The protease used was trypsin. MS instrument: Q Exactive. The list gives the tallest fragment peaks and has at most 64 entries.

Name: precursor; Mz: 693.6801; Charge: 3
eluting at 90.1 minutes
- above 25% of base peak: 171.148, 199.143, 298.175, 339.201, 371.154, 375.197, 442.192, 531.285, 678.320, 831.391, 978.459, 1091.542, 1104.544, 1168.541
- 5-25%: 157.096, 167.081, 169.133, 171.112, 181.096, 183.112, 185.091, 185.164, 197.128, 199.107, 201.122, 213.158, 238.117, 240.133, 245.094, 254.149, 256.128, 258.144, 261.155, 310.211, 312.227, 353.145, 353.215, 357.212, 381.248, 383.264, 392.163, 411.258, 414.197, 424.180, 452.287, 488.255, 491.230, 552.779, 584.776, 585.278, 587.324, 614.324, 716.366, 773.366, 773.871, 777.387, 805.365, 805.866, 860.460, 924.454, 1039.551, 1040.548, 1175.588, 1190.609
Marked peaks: y2 at 261.155, y3 at 375.197, y5 at 531.285, y6 at 678.320, y7 at 777.387, y8 at 924.454, y10 at 1168.541, y10(2+) at 584.776, y15(2+) at 805.365, b2 at 199.143, b3 at 312.227, y6-CH4SO at 614.324, y8-CH4SO at 860.460, y10-CH4SO at 1104.544, y10-CH4SO(2+) at 552.779, y11-CH4SO at 1175.588, y15-CH4SO(2+) at 773.366, b4-H2O at 381.248, b5-H2O at 452.287, a2 at 171.148, int(SAP-H2O) at 238.117, int(SAP) at 256.128, int(PSAD) at 371.154, int(PM[+15.9949]F) at 392.163, int(PSADA) at 442.192, int(PM[+15.9949]FV) at 491.230, y10(2+) 13C at 585.278, y15-CH4SO(2+) 13C at 773.871, y15(2+) 13C at 805.866
Suggested sequence: VVISAPSADAPM[+15.9949]FVM[+15.9949]GVNNK (confidence 99%)
Mods: oxidation on M12 and oxidation on M15; Molecular formula: C90H147N23O29S2; Calculated monoisotopic mass: 2078.0176 Da; Error: +0.4 ppm; Matched intensity: 49%; Cleavages seen: 10 of 19; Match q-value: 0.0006; Measured neutral mass: 2078.018 Da; Residues whose order the peaks leave open: S4-A5, P6-A10, P11-M12, G16-V17, N19-K20